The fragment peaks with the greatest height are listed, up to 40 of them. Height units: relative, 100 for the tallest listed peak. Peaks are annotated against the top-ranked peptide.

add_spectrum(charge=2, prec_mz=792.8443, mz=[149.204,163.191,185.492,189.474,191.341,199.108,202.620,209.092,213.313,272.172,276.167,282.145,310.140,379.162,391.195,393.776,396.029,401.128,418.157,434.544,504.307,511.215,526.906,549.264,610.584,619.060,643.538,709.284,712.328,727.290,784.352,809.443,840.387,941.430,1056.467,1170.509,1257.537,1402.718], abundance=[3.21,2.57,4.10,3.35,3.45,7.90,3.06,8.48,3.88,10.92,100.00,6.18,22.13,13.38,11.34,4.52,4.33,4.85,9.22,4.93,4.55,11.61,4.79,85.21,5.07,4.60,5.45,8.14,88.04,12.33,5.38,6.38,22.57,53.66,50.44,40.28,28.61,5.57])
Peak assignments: y2 276.167 | y3 391.195 | y5 549.264 | y6 712.328 | y7 840.387 | y8 941.430 | y9 1056.467 | y10 1170.509 | y11 1257.537 | b2-H2O 209.092 | b3-H2O 310.140 | b5-H2O 511.215 | b7-H2O 727.290 | a2 199.108 | internal QYS 379.162 | internal TSND 418.157
Plausible peptides:
1. EPTSNDTQYSADTR | 99%
Modifications: none
Formula: C63H97N19O29
Monoisotopic mass: 1583.6700 Da
Protein match: Phosphatidylinositol 4-phosphate 5-kinase type-1 alpha (Pip5k1a, P70182)
Residues: 323-336
Organism: Mus musculus
Precursor neutral mass: 1583.674 Da
Residues the ladder does not order: E1-T3, S10-A11, T13-R14

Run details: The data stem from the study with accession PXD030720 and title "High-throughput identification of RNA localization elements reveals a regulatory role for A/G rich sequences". The sample is from Mus musculus. Conditions of this sample: material: RNA pull-down eluate from differentiated neuronal cell lysate; extract: desthiobiotinylated RNA affinity purification. Protein cleavage by trypsin. Measurements were performed with Q Exactive HF as the instrument. Fragment peaks have been charge-reduced to 1+ wherever their charge could be determined.